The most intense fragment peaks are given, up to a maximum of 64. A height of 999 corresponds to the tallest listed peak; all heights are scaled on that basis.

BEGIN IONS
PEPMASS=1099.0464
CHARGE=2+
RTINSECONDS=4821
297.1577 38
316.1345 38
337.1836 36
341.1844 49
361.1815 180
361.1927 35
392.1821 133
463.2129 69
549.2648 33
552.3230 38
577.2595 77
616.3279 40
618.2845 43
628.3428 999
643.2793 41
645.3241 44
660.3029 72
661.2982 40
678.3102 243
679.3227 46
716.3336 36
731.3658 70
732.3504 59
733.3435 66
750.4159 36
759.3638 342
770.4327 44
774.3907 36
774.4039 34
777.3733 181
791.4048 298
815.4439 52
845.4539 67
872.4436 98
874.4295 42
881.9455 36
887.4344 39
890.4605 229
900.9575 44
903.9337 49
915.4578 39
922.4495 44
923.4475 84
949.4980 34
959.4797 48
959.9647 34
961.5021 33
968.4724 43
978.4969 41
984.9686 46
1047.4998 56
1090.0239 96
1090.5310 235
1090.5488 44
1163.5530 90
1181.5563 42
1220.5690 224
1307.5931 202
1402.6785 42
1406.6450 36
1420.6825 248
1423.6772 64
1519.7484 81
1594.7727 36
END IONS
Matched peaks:
361.1815,y3 +ADR
628.3428,y6 +PGI
791.4048,y7 +Y
922.4495,y8 +M
1163.5530,y11 +GT[Dehydrated]T
1220.5690,y12 +G
1307.5931,y13 +S
1420.6825,y14 +L
1519.7484,y15 +V
984.9686,y19(2+)
392.1821,b3 +DLY
463.2129,b4 +A
577.2595,b5 +N
678.3102,b6 +T
777.3733,b7 +V
890.4605,b8 +L
1406.6450,b14
774.3907,y7-NH3
1402.6785,y14-H2O
660.3029,b6-H2O
759.3638,b7-H2O
872.4436,b8-H2O
959.4797,b9-H2O
549.2648,a5
1090.0239,precursor-H2O(2+)
1090.5310,precursor-NH3(2+)
Candidate sequences: {"DLYANTVLSGGT[Dehydrated]TMYPGIADR": 0.40, "DLYANTVLSGGTT[Dehydrated]MYPGIADR": 0.40, "none of these": 0.20}
Precursor neutral mass: 2196.078 Da

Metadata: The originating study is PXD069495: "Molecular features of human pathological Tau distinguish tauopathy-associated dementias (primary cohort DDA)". Material from Homo sapiens was analysed. Sample details: material: cerebral cortex; clinical group: chronic traumatic encephalopathy; extract: sarkosyl-insoluble fraction. Peptides were generated by digestion with trypsin. Instrument | timsTOF Pro.